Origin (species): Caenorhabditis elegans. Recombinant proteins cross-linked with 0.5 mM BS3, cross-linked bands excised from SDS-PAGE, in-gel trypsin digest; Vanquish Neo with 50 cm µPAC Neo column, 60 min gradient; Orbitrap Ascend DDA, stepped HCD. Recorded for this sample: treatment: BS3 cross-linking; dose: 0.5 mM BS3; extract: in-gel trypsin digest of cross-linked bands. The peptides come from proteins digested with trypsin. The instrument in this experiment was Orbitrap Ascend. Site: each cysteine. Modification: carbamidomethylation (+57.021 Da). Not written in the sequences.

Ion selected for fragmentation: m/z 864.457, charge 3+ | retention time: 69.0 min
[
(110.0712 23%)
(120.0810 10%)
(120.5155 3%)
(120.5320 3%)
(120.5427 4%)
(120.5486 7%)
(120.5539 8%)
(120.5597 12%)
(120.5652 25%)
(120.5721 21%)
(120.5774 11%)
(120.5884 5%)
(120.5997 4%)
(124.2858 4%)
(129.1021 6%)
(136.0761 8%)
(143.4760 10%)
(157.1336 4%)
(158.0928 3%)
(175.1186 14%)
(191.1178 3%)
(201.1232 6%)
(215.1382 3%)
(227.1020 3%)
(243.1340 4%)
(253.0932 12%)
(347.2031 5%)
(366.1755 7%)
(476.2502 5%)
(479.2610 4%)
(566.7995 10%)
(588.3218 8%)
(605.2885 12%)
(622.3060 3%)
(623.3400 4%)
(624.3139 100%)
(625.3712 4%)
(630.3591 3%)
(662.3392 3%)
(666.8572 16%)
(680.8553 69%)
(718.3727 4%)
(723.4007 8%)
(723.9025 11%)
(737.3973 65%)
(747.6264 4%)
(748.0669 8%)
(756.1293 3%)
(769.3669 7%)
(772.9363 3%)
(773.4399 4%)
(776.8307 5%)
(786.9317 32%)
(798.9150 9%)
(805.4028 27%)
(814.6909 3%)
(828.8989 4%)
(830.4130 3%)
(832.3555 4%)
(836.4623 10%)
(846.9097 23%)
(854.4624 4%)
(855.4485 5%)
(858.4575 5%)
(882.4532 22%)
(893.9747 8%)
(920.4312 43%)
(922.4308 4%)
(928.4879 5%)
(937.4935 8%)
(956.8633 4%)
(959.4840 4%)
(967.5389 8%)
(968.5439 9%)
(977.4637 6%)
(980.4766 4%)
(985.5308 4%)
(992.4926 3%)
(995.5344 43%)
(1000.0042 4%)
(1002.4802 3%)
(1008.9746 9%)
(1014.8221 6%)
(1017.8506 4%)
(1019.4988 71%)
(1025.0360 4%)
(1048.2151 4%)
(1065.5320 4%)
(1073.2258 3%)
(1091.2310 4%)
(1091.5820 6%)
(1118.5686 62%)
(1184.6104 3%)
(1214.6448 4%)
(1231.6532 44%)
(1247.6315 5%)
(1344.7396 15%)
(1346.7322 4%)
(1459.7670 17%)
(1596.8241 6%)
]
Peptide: unknown
Observed mass: 2590.349 Da